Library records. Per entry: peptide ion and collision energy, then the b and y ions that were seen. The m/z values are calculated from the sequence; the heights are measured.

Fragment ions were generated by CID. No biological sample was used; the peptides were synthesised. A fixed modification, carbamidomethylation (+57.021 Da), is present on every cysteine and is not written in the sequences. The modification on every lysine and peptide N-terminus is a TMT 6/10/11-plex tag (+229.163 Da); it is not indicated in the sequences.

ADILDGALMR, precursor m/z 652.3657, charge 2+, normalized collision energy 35
274.155 ... 1 = y(5) 2+
301.207 ... 5 = b(1)
416.234 ... 34 = b(2)
419.243 ... 1 = y(3)
490.281 ... 2 = y(4)
529.318 ... 11 = b(3)
547.302 ... 100 = y(5)
642.402 ... 8 = b(4)
662.329 ... 4 = y(6)
757.429 ... 82 = b(5)
775.413 ... 8 = y(7)
814.451 ... 6 = b(6)
885.488 ... 18 = b(7)
888.497 ... 26 = y(8)
998.572 ... 13 = b(8)
1003.524 ... 6 = y(9)
1129.612 ... 7 = b(9)

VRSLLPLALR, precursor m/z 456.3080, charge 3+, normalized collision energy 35
175.119 ... 15 = y(1)
243.174 ... 14 = b(2) 2+
285.192 ... 18 = y(5) 2+
286.690 ... 11 = b(3) 2+
288.203 ... 2 = y(2)
329.239 ... 8 = b(1)
341.734 ... 3 = y(6) 2+
343.232 ... 11 = b(4) 2+
359.240 ... 10 = y(3)
399.774 ... 19 = b(5) 2+
441.792 ... 3 = y(8) 2+
448.300 ... 9 = b(6) 2+
472.324 ... 9 = y(4)
504.842 ... 22 = b(7) 2+
540.361 ... 100 = b(8) 2+
569.377 ... 61 = y(5)
596.903 ... 36 = b(9) 2+
682.461 ... 5 = y(6)
685.456 ... 2 = b(4)
795.545 ... 4 = y(7)
798.540 ... 5 = b(5)
882.577 ... 5 = y(8)
1079.714 ... 4 = b(8)

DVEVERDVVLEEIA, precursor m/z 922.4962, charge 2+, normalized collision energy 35
345.197 ... 3 = b(1)
444.266 ... 2 = b(2)
536.777 ... 8 = b(7) 2+
573.308 ... 4 = b(3)
574.308 ... 1 = y(5)
586.812 ... 3 = y(10) 2+
636.346 ... 7 = y(11) 2+
672.377 ... 3 = b(4)
692.388 ... 12 = b(10) 2+
750.401 ... 1 = y(13) 2+
756.909 ... 33 = b(11) 2+
772.445 ... 3 = y(7)
801.419 ... 5 = b(5)
821.430 ... 100 = b(12) 2+
877.972 ... 49 = b(13) 2+
887.472 ... 3 = y(8)
1043.573 ... 4 = y(9)
1072.547 ... 4 = b(7)
1171.616 ... 3 = b(8)
1172.616 ... 2 = y(10)
1270.684 ... 5 = b(9)
1271.684 ... 5 = y(11)
1383.768 ... 3 = b(10)
1400.727 ... 2 = y(12)
1499.795 ... 3 = y(13)
1512.811 ... 2 = b(11)
1641.853 ... 2 = b(12)

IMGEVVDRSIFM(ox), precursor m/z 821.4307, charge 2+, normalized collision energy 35
313.122 ... 8 = y(2)
343.254 ... 27 = b(1)
474.295 ... 19 = b(2)
531.316 ... 6 = b(3)
556.276 ... 1 = y(9) 2+
565.315 ... 25 = b(8) 2+
608.831 ... 11 = b(9) 2+
660.359 ... 37 = b(4)
665.374 ... 63 = b(10) 2+
669.339 ... 46 = y(5)
738.908 ... 100 = b(11) 2+
759.427 ... 29 = b(5)
784.366 ... 8 = y(6)
858.496 ... 20 = b(6)
883.434 ... 11 = y(7)
973.523 ... 94 = b(7)
982.503 ... 18 = y(8)
1111.545 ... 4 = y(9)
1129.624 ... 3 = b(8)
1168.567 ... 20 = y(10)
1216.656 ... 2 = b(9)
1299.607 ... 29 = y(11)
1329.740 ... 10 = b(10)
1476.808 ... 4 = b(11)

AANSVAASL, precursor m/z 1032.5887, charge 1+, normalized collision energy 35
301.207 ... 2 = b(1)
372.244 ... 6 = b(2)
486.287 ... 13 = b(3)
573.319 ... 30 = b(4)
672.388 ... 58 = b(5)
743.425 ... 82 = b(6)
814.462 ... 100 = b(7)
901.494 ... 61 = b(8)

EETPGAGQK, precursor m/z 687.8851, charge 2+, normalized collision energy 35
345.211 ... 3 = y(5) 2+
359.213 ... 27 = b(1)
376.276 ... 18 = y(1)
393.737 ... 2 = y(6) 2+
444.261 ... 2 = y(7) 2+
488.255 ... 44 = b(2)
504.334 ... 5 = y(2)
561.356 ... 51 = y(3)
589.303 ... 49 = b(3)
743.377 ... 10 = b(5)
786.467 ... 100 = y(6)
814.414 ... 9 = b(6)
871.436 ... 7 = b(7)
887.515 ... 28 = y(7)
999.494 ... 5 = b(8)
1016.557 ... 23 = y(8)

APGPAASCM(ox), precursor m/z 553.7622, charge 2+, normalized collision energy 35
166.053 ... 12 = y(1)
301.207 ... 79 = b(1)
326.084 ... 33 = y(2)
398.260 ... 4 = b(2)
413.116 ... 69 = y(3)
455.282 ... 11 = b(3)
484.153 ... 26 = y(4)
623.371 ... 35 = b(5)
652.243 ... 11 = y(6)
694.409 ... 88 = b(6)
709.264 ... 1 = y(7)
781.441 ... 40 = b(7)
806.317 ... 100 = y(8)
941.471 ... 47 = b(8)

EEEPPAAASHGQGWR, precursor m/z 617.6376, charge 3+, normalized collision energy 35
175.119 ... 2 = y(1)
359.213 ... 13 = b(1)
361.198 ... 3 = y(2)
370.683 ... 35 = y(6) 2+
414.199 ... 19 = y(7) 2+
418.220 ... 14 = y(3)
449.718 ... 15 = y(8) 2+
485.236 ... 23 = y(9) 2+
488.255 ... 42 = b(2)
520.755 ... 2 = y(10) 2+
546.278 ... 16 = y(4)
569.281 ... 19 = y(11) 2+
603.300 ... 100 = y(5)
617.298 ... 1 = b(3)
624.807 ... 2 = b(10) 2+
653.317 ... 17 = b(11) 2+
682.329 ... 3 = y(13) 2+
714.351 ... 35 = b(4)
717.347 ... 19 = b(12) 2+
740.359 ... 57 = y(6)
745.857 ... 11 = b(13) 2+
746.850 ... 4 = y(14) 2+
811.404 ... 3 = b(5)
827.391 ... 60 = y(7)
838.897 ... 10 = b(14) 2+
882.441 ... 35 = b(6)
898.428 ... 30 = y(8)
953.478 ... 21 = b(7)
969.465 ... 19 = y(9)
1024.515 ... 23 = b(8)
1040.502 ... 11 = y(10)
1111.547 ... 21 = b(9)
1137.555 ... 7 = y(11)
1234.608 ... 1 = y(12)

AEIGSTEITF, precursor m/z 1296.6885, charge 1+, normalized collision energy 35
430.250 ... 15 = b(2)
543.334 ... 15 = b(3)
600.355 ... 11 = b(4)
687.387 ... 12 = b(5)
788.435 ... 15 = b(6)
917.478 ... 100 = b(7)
1030.562 ... 100 = b(8)
1131.609 ... 47 = b(9)